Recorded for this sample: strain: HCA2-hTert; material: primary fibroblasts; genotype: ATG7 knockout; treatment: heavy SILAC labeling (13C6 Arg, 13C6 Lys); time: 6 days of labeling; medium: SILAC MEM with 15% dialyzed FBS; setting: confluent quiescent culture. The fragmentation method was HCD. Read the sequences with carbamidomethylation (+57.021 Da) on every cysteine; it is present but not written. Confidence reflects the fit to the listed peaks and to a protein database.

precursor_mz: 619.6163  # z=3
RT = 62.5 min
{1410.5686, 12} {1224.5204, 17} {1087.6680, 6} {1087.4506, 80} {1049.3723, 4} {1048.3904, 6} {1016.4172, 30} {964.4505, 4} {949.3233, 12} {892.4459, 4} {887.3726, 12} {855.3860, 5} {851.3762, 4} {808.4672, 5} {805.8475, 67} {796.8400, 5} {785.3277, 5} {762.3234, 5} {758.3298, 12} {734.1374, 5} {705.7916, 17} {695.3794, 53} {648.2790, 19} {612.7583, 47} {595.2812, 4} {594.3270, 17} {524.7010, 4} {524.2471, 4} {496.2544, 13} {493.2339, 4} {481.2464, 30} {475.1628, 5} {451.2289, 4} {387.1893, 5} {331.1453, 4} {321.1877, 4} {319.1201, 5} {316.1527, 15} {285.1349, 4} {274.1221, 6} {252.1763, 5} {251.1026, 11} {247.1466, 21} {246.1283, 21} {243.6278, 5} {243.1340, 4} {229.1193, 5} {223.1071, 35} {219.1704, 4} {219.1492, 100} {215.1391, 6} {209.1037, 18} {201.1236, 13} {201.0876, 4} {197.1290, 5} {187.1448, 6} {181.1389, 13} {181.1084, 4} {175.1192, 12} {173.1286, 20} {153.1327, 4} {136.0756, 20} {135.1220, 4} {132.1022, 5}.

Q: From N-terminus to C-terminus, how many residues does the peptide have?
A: Residue count: 15.

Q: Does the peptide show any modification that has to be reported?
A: None.

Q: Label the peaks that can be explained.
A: 175.12 (y1), 451.23 (y3), 758.33 (y5), 887.37 (y6), 1016.42 (y7), 1087.45 (y8), 1224.52 (y9), 612.76 (y9^2), 648.28 (y10^2), 1410.57 (y11), 705.79 (y11^2), 805.85 (y13^2), 855.39 (y14^2), 247.15 (b2), 796.84 (y13-H2O^2), 219.15 (a2), 173.13 (internal-SI-CO), 181.11 (internal-AH-CO), 201.09 (internal-AE), 201.12 (internal-SI), 209.10 (internal-AH), 229.12 (internal-ID), 316.15 (internal-SID), 387.19 (internal-SIDA)

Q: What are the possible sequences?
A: {"FVSIDAHAEECFFER": "high, 99%"}